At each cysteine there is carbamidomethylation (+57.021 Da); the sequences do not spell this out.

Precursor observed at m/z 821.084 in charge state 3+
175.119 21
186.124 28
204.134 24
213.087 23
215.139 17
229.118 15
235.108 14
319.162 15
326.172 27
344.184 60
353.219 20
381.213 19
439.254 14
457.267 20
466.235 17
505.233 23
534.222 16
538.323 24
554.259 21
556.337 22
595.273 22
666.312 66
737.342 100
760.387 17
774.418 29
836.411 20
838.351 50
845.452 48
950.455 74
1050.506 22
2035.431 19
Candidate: ETLLVVDGLTGQDAVNVAAEFDGK
Assignment confidence: fairly confident
Modifications: none | Formula: C107H173N27O39 | Calculated monoisotopic mass: 2460.2384 Da | Backbone bonds with an ion: 11 of 23 | Source protein: Signal recognition particle protein (ffh, A1B8V0) | Protein positions: 217-240 | Observed mass: 2460.230 Da | Order taken from the database: E1-L3, V6-V15, G23-K24
Ions assigned: 204.13 y2, 319.16 y3, 466.24 y4, 595.27 y5, 666.31 y6, 737.34 y7, 836.41 y8, 950.46 y9, 344.18 b3, 457.27 b4, 556.34 b5, 186.12 y2-H2O, 213.09 b2-H2O, 326.17 b3-H2O, 439.25 b4-H2O, 538.32 b5-H2O, 215.14 int(TL)

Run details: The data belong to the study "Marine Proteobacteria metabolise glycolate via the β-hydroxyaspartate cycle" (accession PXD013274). The sample analysed here came from Paracoccus denitrificans PD1222. The sample was digested using trypsin. Which instrument? Q Exactive.